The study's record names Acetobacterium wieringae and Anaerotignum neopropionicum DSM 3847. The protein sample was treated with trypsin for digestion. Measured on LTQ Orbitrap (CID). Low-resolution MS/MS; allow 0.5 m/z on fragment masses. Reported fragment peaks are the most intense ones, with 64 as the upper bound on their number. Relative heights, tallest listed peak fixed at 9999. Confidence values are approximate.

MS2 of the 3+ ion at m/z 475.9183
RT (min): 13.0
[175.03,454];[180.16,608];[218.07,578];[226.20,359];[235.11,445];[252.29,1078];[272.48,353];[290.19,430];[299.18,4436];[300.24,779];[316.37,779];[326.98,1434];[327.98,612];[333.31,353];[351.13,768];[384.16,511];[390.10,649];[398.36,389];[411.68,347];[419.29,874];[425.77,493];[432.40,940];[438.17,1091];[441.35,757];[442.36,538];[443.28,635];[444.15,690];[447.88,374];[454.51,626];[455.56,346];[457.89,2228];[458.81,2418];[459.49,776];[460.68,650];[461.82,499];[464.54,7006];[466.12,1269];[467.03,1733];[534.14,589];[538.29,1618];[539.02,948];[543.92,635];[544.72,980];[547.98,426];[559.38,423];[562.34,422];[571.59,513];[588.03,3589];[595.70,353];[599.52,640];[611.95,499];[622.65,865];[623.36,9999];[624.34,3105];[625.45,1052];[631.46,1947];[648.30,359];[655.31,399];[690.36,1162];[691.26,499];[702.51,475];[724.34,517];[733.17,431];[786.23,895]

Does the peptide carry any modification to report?
No, there is none to report.

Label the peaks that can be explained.
- 252.29: b2+
- 333.31: b3-H2O+
- 438.17: y12+++
- 538.29: y10++
- 544.72: y5+
- 588.03: y11++
- 631.46: y6+
- 702.51: y7+
- 724.34: b6+

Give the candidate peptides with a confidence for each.
NHVMQNASGAIKR [0.99]

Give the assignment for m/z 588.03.
The signal at m/z 588.03 is annotated y11++: the last 11 residues (VMQNASGAIKR), charge 2+.

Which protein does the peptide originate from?
Fructose-1,6-bisphosphatase class 3 (fbp, A0ABY6HCZ3, Acetobacterium wieringae), residues 61 to 73.